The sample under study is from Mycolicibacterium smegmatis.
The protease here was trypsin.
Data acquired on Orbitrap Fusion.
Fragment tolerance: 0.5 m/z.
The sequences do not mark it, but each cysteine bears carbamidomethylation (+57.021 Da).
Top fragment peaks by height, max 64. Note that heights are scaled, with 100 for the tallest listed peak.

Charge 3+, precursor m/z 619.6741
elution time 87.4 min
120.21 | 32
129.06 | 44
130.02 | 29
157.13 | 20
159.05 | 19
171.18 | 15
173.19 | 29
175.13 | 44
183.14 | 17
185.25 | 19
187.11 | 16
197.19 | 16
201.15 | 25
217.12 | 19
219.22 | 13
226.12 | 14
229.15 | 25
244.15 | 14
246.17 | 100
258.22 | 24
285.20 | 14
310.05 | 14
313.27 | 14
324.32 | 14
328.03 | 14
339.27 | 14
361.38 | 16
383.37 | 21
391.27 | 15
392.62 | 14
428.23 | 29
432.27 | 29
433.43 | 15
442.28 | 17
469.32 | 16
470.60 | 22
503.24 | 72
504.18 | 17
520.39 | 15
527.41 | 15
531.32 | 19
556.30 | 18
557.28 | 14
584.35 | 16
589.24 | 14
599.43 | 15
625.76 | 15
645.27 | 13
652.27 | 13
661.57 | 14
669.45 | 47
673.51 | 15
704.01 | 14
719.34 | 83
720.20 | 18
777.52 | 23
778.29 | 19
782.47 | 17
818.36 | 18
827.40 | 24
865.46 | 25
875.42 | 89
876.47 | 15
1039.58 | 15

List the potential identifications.
DKLAQLLTVGVTDAADAR - very high, 99%

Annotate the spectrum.
y2 = 246.17, y9 = 875.42, y7 = 719.34, y5 = 503.24, b6 = 669.45, y1 = 175.13, y4 = 432.27, b4 = 428.23, y2-NH3 = 229.15, y1-H2O = 157.13, b5 = 556.30, y8 = 818.36, y7 iso1 = 720.20, b8++ = 442.28, y5 iso1 = 504.18, b7 = 782.47, b10++ = 520.39, y9 iso1 = 876.47, b10 = 1039.58, b2 = 244.15, b2-H2O = 226.12

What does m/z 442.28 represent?
Assignment for m/z 442.28: b8++, i.e. the first 8 residues (DKLAQLLT), charge 2+.

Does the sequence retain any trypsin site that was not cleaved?
Missed after K2; count 1.